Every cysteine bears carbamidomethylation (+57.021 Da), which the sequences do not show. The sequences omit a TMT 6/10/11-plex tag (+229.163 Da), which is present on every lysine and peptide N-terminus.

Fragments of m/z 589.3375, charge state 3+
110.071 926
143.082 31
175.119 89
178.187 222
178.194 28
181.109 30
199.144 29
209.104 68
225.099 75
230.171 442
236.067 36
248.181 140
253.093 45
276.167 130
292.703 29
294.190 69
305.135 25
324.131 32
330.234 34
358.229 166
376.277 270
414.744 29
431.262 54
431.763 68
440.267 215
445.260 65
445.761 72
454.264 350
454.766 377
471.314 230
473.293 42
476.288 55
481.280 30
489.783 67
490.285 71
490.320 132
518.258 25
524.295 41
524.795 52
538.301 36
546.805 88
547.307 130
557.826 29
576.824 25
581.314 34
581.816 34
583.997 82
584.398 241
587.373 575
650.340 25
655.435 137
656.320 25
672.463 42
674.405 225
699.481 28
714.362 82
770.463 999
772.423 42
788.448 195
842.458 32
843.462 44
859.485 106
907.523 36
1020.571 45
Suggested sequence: QLLADHANSPNK - 0.99
Mods: only the fixed ones | Precursor error: +1.0 ppm | Share of listed intensity explained: 76% | Cleavages seen: 11 of 11 | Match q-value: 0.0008 | From protein: Trifunctional enzyme subunit alpha, mitochondrial (HADHA, P40939) | Protein positions: 748-759 | Neutral mass: 1764.991 Da
Peak annotations: {"110.071": "Imm-H", "181.109": "internal-HA-CO", "209.104": "internal-HA", "225.099": "internal-DH-CO", "230.171": "tag ion", "253.093": "internal-DH", "294.190": "y3^2", "324.131": "internal-ADH", "330.234": "a1", "358.229": "b1", "376.277": "y1", "445.260": "b6-H2O^2", "445.761": "b6-H2O^2 iso1", "454.264": "b6^2", "454.766": "b6^2 iso1", "471.314": "b2", "473.293": "y2-NH3", "489.783": "b7^2", "490.285": "b7^2 iso1", "490.320": "y2", "546.805": "b8^2", "581.314": "b9-H2O^2", "581.816": "b9-H2O^2 iso1", "584.398": "b3", "587.373": "y3", "655.435": "b4", "674.405": "y4", "770.463": "b5", "788.448": "y5", "842.458": "y6-NH3", "859.485": "y6", "907.523": "b6"}

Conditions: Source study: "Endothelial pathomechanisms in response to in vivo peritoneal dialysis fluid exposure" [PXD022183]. Taxonomy: Homo sapiens. Micro-dissected arteriolar rings lysed in urea/thiourea/CHAPS buffer, FASP tryptic digestion, TMT 10-plex labelling, pooled, high-pH reverse-phase offline fractionation, low-pH nano-LC-MS/MS with data-dependent top-15 HCD on Orbitrap. Proteolysis: trypsin. MS/MS on Q Exactive, fragmentation by HCD.